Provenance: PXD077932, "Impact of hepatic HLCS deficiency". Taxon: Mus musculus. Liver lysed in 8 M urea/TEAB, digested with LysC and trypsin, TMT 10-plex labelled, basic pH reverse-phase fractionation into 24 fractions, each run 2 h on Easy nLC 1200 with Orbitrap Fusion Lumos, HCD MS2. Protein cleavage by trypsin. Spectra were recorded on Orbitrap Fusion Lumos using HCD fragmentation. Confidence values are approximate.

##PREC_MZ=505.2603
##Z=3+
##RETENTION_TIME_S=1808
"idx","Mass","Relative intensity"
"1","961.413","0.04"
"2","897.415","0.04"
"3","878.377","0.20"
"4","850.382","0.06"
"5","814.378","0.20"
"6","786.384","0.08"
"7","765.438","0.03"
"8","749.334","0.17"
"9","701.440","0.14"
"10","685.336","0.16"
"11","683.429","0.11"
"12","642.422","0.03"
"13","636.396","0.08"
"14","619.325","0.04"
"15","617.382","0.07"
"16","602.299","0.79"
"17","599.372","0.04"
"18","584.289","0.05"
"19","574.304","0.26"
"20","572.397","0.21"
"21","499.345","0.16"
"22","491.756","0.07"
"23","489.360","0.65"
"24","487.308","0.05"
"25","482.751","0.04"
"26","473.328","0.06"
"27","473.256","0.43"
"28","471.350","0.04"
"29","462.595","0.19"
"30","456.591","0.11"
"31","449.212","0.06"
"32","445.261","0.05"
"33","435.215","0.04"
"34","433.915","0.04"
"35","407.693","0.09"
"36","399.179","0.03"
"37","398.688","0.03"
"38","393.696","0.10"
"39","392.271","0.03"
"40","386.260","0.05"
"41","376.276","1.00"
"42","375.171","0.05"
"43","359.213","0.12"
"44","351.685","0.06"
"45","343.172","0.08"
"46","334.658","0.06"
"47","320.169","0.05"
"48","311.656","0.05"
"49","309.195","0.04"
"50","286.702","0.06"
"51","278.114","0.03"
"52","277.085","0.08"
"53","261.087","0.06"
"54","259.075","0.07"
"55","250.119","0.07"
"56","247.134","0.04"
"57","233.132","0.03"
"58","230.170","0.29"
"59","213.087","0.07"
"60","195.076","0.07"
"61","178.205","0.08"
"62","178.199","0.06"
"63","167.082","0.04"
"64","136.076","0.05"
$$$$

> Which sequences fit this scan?
* [TMT6plex]-ENEM[Oxidation]EM[Oxidation]IK[TMT6plex] - firm, 99%

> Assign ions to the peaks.
- cleaved tag, 230.170
- internal EM[Oxidation]-H2O, 259.075
- internal EM[Oxidation], 277.085
- b1+, 359.213
- y1+, 376.276
- a2+, 445.261
- y2-H2O+, 471.350
- b2+, 473.256
- y2+, 489.360
- y3-CH4SO+, 572.397
- a3+, 574.304
- b3-H2O+, 584.289
- b3+, 602.299
- y3+, 636.396
- b4-CH4SO+, 685.336
- y4-CH4SO+, 701.440
- b4+, 749.334
- y4+, 765.438
- b5-CH4SO+, 814.378
- a5+, 850.382
- b5+, 878.377
- b6-CH4SO+, 961.413

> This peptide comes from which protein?
Cholinesterase (Bche, Q03311), residues 284 to 291.

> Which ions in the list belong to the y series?
y1, y2, y3 and y4.

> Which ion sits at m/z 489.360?
Assignment for m/z 489.360: y2+, i.e. the last 2 residues (IK), charge 1+.

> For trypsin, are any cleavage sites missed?
Missed cleavages: none.